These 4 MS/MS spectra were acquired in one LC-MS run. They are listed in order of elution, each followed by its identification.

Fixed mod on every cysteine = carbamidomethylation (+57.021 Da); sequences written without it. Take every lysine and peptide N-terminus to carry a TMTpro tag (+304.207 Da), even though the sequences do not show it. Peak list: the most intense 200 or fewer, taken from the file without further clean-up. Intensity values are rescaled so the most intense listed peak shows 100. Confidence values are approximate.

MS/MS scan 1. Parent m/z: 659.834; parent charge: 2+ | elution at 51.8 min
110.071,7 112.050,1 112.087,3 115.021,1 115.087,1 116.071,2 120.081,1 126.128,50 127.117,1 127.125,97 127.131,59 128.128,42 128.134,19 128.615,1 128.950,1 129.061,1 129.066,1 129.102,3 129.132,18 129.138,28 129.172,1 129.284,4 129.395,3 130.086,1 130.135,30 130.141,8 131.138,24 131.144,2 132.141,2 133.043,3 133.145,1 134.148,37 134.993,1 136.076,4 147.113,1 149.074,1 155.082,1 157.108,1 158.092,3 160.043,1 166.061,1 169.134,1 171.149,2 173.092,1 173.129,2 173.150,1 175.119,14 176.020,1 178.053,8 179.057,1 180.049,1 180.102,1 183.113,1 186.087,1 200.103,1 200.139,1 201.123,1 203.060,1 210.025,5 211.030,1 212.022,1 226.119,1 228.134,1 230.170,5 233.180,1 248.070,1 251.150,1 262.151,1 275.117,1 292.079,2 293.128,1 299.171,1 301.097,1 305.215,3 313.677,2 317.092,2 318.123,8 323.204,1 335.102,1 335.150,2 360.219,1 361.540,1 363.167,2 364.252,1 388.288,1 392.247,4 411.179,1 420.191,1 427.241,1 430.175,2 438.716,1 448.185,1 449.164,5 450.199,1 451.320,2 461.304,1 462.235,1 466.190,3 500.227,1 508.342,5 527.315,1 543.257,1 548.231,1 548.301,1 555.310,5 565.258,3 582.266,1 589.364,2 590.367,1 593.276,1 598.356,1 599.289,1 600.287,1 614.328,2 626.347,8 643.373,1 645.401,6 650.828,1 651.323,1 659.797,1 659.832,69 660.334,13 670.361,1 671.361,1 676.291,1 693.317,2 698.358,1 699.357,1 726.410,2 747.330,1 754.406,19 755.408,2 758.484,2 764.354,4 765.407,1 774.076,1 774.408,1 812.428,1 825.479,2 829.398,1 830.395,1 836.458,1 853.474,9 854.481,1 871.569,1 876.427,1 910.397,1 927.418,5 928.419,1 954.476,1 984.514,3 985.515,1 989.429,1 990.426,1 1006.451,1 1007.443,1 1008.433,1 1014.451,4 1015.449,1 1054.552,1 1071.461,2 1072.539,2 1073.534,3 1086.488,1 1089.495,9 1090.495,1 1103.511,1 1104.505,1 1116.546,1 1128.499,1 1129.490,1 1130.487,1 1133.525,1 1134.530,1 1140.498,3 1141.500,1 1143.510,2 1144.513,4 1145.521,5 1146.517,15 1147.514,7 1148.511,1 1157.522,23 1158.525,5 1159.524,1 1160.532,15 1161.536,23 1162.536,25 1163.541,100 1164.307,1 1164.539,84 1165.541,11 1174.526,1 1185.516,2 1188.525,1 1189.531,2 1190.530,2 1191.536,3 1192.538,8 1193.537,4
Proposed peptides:
1) SYAQVMCR (firm)
Modifications: only the fixed ones | Formula: C49[13C]7H92N14[15N]2O16S2 | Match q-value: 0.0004 | Protein: Kell blood group glycoprotein homolog (Kel, Q9EQF2) | Location: 657-664
Peak identities:
| m/z | ion |
|---|---|
| 112.087 | imm. R-17 |
| 126.128 | reporter ion |
| 127.125 | reporter ion |
| 127.131 | reporter ion |
| 128.128 | reporter ion |
| 128.134 | reporter ion |
| 129.132 | reporter ion |
| 129.138 | reporter ion |
| 130.135 | reporter ion |
| 130.141 | reporter ion |
| 131.138 | reporter ion |
| 131.144 | reporter ion |
| 132.141 | reporter ion |
| 133.043 | imm. C(cam) |
| 133.145 | reporter ion |
| 134.148 | reporter ion |
| 136.076 | imm. Y |
| 157.108 | y1-18 |
| 158.092 | y1-17 |
| 175.119 | y1 |
| 299.171 | int. AQV |
| 305.215 | cleaved tag |
| 318.123 | y2-17 |
| 335.150 | y2 |
| 363.167 | int. YAQ |
| 364.252 | a1 |
| 392.247 | b1 |
| 449.164 | y3-17 |
| 462.235 | int. YAQV |
| 466.190 | y3 |
| 527.315 | a2 |
| 548.231 | y4-17 |
| 555.310 | b2 |
| 565.258 | y4 |
| 598.356 | a3 |
| 626.347 | b3 |
| 650.828 | precursor-18^2 |
| 659.832 | precursor^2 |
| 660.334 | precursor^2+i |
| 676.291 | y5-17 |
| 693.317 | y5 |
| 726.410 | a4 |
| 747.330 | y6-17 |
| 754.406 | b4 |
| 755.408 | b4+i |
| 764.354 | y6 |
| 825.479 | a5 |
| 853.474 | b5 |
| 854.481 | b5+i |
| 910.397 | y7-17 |
| 927.418 | y7 |
| 928.419 | y7+i |
| 984.514 | b6 |
| 985.515 | b6+i |

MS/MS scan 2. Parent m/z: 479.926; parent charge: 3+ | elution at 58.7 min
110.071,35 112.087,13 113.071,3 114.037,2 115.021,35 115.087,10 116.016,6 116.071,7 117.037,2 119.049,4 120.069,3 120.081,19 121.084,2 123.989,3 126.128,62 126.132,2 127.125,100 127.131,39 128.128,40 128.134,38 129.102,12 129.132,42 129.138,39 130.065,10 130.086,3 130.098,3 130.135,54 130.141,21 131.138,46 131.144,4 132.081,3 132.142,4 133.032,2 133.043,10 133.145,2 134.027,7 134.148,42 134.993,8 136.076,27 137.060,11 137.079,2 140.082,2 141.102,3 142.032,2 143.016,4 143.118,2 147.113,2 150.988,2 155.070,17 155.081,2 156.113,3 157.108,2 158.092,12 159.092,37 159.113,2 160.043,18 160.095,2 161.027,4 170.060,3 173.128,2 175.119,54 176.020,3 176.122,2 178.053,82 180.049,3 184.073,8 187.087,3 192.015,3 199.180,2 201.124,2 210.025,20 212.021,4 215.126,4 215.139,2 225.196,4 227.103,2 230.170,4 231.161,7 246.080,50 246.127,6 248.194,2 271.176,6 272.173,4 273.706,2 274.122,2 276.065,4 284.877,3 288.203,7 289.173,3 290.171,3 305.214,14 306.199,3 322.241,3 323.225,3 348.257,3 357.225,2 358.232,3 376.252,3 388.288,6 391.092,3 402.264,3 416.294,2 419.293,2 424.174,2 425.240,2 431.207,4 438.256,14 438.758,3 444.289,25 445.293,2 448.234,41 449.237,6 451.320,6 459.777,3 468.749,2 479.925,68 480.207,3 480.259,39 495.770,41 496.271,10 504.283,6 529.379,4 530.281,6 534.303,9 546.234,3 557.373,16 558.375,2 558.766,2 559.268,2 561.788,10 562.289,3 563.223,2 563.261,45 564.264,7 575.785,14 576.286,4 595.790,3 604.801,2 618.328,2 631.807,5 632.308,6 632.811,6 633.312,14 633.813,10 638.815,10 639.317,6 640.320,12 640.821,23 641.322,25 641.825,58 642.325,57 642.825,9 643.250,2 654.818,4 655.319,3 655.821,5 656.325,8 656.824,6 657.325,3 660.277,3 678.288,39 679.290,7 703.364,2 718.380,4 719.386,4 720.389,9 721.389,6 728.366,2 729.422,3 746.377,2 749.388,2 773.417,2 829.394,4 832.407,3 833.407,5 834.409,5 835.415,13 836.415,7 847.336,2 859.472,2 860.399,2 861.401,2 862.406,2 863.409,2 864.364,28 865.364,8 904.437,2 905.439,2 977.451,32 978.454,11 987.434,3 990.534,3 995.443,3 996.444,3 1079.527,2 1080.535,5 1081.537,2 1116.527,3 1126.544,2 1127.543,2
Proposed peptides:
1) RLWDDCIR (firm)
Modifications: only the fixed ones | Formula: C56[13C]7H101N17[15N]2O17S | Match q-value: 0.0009 | Protein: Nitric oxide-associated protein 1 (Noa1, Q9JJG9) | Location: 268-275
Peak identities:
| m/z | ion |
|---|---|
| 112.087 | imm. R-17 |
| 126.128 | reporter ion |
| 126.132 | reporter ion |
| 127.125 | reporter ion |
| 127.131 | reporter ion |
| 128.128 | reporter ion |
| 128.134 | reporter ion |
| 129.132 | reporter ion |
| 129.138 | reporter ion |
| 130.135 | reporter ion |
| 130.141 | reporter ion |
| 131.138 | reporter ion |
| 131.144 | reporter ion |
| 132.142 | reporter ion |
| 133.043 | imm. C(cam) |
| 133.145 | reporter ion |
| 134.148 | reporter ion |
| 157.108 | y1-18 |
| 158.092 | y1-17 |
| 159.092 | imm. W |
| 160.095 | imm. W+i |
| 175.119 | y1 |
| 176.122 | y1+i |
| 231.161 | b1^2 |
| 271.176 | y2-17 |
| 288.203 | y2 |
| 305.214 | cleaved tag |
| 391.092 | int. DDC |
| 424.174 | y6-17^2 |
| 431.207 | y3-17 |
| 438.256 | b4^2 |
| 438.758 | b4^2+i |
| 448.234 | y3 |
| 449.237 | y3+i |
| 479.925 | precursor^3 |
| 480.259 | precursor^3+i |
| 495.770 | b5^2 |
| 496.271 | b5^2+i |
| 546.234 | y4-17 |
| 557.373 | b2-17 |
| 558.375 | b2-17+i |
| 563.261 | y4 |
| 564.264 | y4+i |
| 575.785 | b6^2 |
| 576.286 | b6^2+i |
| 660.277 | y5-18 |
| 678.288 | y5 |
| 679.290 | y5+i |
| 719.386 | precursor^2 |
| 847.336 | y6-17 |
| 864.364 | y6 |
| 865.364 | y6+i |
| 977.451 | y7 |
| 978.454 | y7+i |
| 990.534 | b5 |

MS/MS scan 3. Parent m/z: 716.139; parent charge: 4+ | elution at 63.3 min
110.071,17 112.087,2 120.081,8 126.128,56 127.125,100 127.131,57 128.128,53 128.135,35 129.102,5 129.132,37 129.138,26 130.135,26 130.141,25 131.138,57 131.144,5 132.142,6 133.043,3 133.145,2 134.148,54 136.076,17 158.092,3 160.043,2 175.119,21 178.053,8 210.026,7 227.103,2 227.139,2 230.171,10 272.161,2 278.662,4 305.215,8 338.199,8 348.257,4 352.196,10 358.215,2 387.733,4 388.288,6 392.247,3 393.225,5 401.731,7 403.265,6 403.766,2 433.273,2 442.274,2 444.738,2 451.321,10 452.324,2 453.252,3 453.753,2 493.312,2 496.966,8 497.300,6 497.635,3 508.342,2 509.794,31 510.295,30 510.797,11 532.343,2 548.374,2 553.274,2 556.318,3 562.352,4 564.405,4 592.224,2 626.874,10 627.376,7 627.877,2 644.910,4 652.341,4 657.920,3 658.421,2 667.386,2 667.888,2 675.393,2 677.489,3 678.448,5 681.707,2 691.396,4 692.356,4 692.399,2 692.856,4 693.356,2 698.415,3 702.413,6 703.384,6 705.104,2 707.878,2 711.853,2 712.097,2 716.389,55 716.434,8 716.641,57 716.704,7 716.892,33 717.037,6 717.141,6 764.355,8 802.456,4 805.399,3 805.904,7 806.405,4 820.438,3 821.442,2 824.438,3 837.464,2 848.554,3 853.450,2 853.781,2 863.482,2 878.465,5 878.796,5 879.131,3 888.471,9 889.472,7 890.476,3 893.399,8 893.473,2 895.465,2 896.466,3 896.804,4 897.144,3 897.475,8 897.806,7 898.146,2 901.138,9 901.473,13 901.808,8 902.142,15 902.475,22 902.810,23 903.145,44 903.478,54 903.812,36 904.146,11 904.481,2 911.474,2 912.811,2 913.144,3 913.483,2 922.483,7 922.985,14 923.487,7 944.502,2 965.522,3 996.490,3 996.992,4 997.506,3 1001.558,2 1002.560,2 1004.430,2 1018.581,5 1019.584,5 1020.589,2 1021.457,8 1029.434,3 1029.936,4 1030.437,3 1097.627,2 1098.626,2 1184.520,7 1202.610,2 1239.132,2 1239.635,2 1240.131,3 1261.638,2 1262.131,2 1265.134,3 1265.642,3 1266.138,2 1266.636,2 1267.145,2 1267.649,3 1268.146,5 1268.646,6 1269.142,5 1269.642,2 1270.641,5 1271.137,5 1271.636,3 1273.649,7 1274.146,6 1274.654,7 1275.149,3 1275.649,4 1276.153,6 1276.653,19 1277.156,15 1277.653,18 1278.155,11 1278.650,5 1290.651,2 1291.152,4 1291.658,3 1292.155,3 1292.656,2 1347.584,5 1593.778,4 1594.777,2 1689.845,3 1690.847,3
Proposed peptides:
1) SGLEEKPESYDIPRVSQYR (firm)
Modifications: only the fixed ones | Formula: C114[13C]14H203N29[15N]4O40 | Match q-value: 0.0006 | Protein: Heme A synthase COX15 (Cox15, Q8BJ03) | Location: 207-225
Peak identities:
| m/z | ion |
|---|---|
| 112.087 | imm. R-17 |
| 126.128 | reporter ion |
| 127.125 | reporter ion |
| 127.131 | reporter ion |
| 128.128 | reporter ion |
| 128.135 | reporter ion |
| 129.132 | reporter ion |
| 129.138 | reporter ion |
| 130.135 | reporter ion |
| 130.141 | reporter ion |
| 131.138 | reporter ion |
| 131.144 | reporter ion |
| 132.142 | reporter ion |
| 133.145 | reporter ion |
| 134.148 | reporter ion |
| 136.076 | imm. Y |
| 158.092 | y1-17 |
| 175.119 | y1 |
| 305.215 | cleaved tag |
| 392.247 | b1 |
| 444.738 | y7-17^2 |
| 453.252 | y7^2 |
| 453.753 | y7^2+i |
| 509.794 | y8^2 |
| 510.295 | y8^2+i |
| 510.797 | y8^2+2i |
| 553.274 | y4 |
| 562.352 | b3 |
| 592.224 | int. PESYD |
| 626.874 | b6^2 |
| 627.376 | b6^2+i |
| 627.877 | b6^2+2i |
| 652.341 | y5 |
| 675.393 | b7^2 |
| 691.396 | b4 |
| 692.356 | y11^2 |
| 692.399 | b4+i |
| 692.856 | y11^2+i |
| 693.356 | y11^2+2i |
| 805.399 | y13^2 |
| 820.438 | b5 |
| 821.442 | b5+i |
| 888.471 | y7-17 |
| 889.472 | y7-17+i |
| 890.476 | y7-17+2i |
| 922.483 | b11^2 |
| 922.985 | b11^2+i |
| 923.487 | b11^2+2i |
| 1001.558 | y8-17 |
| 1002.560 | y8-17+i |
| 1018.581 | y8 |
| 1019.584 | y8+i |
| 1020.589 | y8+2i |
Probably co-isolated: HGGFVYYQEGCCLVR, charge 3, m/z 717.02; its peaks: b3 556.318, b4 703.384, y6 764.355, b5 802.456, y7 893.399, b6 965.522, y8 1021.457, y9 1184.520, y10 1347.584

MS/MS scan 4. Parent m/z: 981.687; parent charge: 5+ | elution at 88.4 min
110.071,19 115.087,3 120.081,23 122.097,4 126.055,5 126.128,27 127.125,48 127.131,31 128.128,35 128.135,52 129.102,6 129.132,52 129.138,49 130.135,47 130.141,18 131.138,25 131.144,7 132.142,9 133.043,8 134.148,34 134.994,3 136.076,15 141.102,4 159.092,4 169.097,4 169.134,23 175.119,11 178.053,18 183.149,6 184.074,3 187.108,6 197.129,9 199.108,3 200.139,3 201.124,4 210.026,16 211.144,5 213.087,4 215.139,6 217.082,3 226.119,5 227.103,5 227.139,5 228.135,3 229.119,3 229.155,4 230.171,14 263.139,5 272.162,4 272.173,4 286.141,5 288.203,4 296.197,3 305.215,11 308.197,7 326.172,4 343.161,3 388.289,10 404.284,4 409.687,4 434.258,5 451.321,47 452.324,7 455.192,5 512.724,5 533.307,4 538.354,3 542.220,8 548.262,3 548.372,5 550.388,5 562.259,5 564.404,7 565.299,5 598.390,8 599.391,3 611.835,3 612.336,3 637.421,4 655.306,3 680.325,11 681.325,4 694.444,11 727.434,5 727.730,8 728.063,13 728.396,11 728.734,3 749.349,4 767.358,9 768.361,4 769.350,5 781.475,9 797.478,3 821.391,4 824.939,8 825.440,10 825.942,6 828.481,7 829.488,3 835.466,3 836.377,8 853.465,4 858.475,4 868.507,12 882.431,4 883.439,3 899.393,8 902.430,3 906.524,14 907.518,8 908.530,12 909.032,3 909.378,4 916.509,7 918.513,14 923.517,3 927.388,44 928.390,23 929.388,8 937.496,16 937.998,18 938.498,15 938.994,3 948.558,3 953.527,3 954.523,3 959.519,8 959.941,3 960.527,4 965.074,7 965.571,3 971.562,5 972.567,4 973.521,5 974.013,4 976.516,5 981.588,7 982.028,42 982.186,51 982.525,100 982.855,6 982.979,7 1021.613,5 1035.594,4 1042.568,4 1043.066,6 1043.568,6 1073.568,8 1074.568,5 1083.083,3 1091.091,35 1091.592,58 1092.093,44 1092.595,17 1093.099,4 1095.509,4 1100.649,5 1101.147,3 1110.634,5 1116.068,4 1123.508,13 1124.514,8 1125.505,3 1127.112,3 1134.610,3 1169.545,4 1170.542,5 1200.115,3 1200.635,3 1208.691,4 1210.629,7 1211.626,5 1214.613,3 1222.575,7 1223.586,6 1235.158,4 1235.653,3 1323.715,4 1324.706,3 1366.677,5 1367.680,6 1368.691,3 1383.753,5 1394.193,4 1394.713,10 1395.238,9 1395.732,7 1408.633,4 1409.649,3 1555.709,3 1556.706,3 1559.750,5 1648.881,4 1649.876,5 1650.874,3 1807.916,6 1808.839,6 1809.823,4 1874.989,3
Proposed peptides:
1) EMDSCPVVGEFPSQNDINLSEAPPLPQPEVIHNMTEFK (firm)
Modifications: only the fixed ones | Formula: C203[13C]14H337N49[15N]4O69S3 | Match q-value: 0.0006 | Protein: Insulin-degrading enzyme (Ide, Q9JHR7) | Location: 962-999
Peak identities:
| m/z | ion |
|---|---|
| 110.071 | imm. H |
| 120.081 | imm. F |
| 126.128 | reporter ion |
| 127.125 | reporter ion |
| 127.131 | reporter ion |
| 128.128 | reporter ion |
| 128.135 | reporter ion |
| 129.132 | reporter ion |
| 129.138 | reporter ion |
| 130.135 | reporter ion |
| 130.141 | reporter ion |
| 131.138 | reporter ion |
| 131.144 | reporter ion |
| 132.142 | reporter ion |
| 133.043 | imm. C(cam) |
| 134.148 | reporter ion |
| 286.141 | int. VGE |
| 296.197 | int. PVV |
| 305.215 | cleaved tag |
| 308.197 | int. PPL |
| 326.172 | int. PEV |
| 343.161 | int. NDI |
| 434.258 | b1 |
| 451.321 | y1 |
| 452.324 | y1+i |
| 533.307 | int. PPLPQ |
| 542.220 | int. PSQND |
| 565.299 | b2 |
| 598.390 | y2 |
| 599.391 | y2+i |
| 655.306 | int. PSQNDI |
| 680.325 | b3 |
| 681.325 | b3+i |
| 727.434 | y3 |
| 727.730 | y16^3 |
| 728.063 | y16^3+i |
| 728.396 | y16^3+2i |
| 728.734 | y16^3+3i |
| 749.349 | b4-18 |
| 767.358 | b4 |
| 768.361 | b4+i |
| 824.939 | y11^2 |
| 825.440 | y11^2+i |
| 825.942 | y11^2+2i |
| 828.481 | y4 |
| 829.488 | y4+i |
| 899.393 | a5 |
| 927.388 | b5 |
| 928.390 | b5+i |
| 929.388 | b5+2i |
| 937.496 | y13^2 |
| 937.998 | y13^2+i |
| 938.498 | y13^2+2i |
| 938.994 | y13^2+3i |
| 959.519 | y5 |
| 960.527 | y5+i |
| 1042.568 | y15^2 |
| 1043.066 | y15^2+i |
| 1043.568 | y15^2+2i |
| 1073.568 | y6 |
| 1074.568 | y6+i |
| 1091.091 | y16^2 |
| 1091.592 | y16^2+i |
| 1092.093 | y16^2+2i |
| 1092.595 | y16^2+3i |
| 1095.509 | a7 |
| 1123.508 | b7 |
| 1124.514 | b7+i |
| 1210.629 | y7 |
| 1211.626 | y7+i |
| 1222.575 | b8 |
| 1223.586 | b8+i |
| 1323.715 | y8 |
| 1408.633 | b10 |
| 1555.709 | b11 |
| 1556.706 | b11+i |
| 1648.881 | y11 |
| 1649.876 | y11+i |
| 1650.874 | y11+2i |

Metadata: Species listed for the study: Acyrthosiphon pisum and Mus musculus. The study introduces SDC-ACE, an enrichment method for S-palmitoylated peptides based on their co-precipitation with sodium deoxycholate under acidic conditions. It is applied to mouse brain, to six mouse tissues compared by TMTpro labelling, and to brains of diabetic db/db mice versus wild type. Protein cleavage by trypsin. Fragmentation was carried out by HCD.